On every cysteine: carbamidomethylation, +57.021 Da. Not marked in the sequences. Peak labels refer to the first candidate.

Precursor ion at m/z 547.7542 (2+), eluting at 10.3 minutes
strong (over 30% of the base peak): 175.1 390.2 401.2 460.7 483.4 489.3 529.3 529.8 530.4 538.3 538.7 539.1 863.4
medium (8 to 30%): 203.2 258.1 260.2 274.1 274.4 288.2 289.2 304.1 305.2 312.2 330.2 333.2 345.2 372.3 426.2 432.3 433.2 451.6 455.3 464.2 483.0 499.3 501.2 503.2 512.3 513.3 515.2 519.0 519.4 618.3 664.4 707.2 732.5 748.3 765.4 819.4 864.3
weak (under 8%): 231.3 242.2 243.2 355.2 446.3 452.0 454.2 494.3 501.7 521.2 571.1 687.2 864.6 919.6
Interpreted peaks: 289.2 [y2 +NR], 390.2 [y3 +T], 489.3 [y4 +V], 618.3 [y5 +E], 732.5 [y6 +N], 819.4 [y7 +S], 460.7 [y8 2+ +T], 258.1 [b3-H2O], 345.2 [b4-H2O], 687.2 [b7-H2O], 175.1 [y1 or b2], 539.1 [p-H2O 2+]
Proposed peptides:
1. SSTSNEVTNR 99%
Modifications: none
Chemical formula: C41H71N15O20
Cleavages seen: 7 of 9
Source protein: histidine kinase (AB1Y20_005462, A0AB34J6B6)
Organism: Prymnesium parvum

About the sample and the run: The specimen is from Prymnesium parvum. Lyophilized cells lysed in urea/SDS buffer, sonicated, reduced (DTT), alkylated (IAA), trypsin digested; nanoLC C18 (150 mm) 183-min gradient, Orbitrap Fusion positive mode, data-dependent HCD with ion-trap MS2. Recorded for this sample: strain: 12B1; material: lyophilized cell pellet; extract: tryptic peptides (urea/SDS lysate). Proteins were subjected to digestion with trypsin. Spectra were recorded on Orbitrap Fusion using CID fragmentation. MS2 resolution: low (0.5 m/z tolerance).